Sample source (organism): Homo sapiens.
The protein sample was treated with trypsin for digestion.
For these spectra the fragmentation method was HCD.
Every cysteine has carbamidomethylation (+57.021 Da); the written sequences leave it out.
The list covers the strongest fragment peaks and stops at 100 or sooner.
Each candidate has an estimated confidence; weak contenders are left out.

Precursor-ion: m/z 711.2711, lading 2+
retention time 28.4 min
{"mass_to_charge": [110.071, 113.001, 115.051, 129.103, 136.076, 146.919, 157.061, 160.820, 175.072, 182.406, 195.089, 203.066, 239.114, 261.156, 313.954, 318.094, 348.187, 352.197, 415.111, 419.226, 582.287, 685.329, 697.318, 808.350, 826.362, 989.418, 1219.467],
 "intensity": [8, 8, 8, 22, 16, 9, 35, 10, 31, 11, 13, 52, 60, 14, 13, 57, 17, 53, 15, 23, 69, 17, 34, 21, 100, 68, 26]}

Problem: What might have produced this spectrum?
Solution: SDDDYEDYASNK - very strong, 99%

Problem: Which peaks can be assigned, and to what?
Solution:
- 129.103: y1-18
- 136.076: immonium Y
- 175.072: a2
- 203.066: b2
- 261.156: y2
- 318.094: b3
- 348.187: y3
- 415.111: b4-18
- 419.226: y4
- 582.287: y5
- 697.318: y6
- 808.350: y7-18
- 826.362: y7
- 989.418: y8
- 1219.467: y10

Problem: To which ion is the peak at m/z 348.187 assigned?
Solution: m/z 348.187 is labelled y3, which refers to the last 3 residues (SNK), charge 1+.

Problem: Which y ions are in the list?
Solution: y2, y3, y4, y5, y6, y7, y8 and y10.

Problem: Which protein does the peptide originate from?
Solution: Gamma-aminobutyric acid receptor subunit gamma-2 (GABRG2, P18507), residues 42 to 53.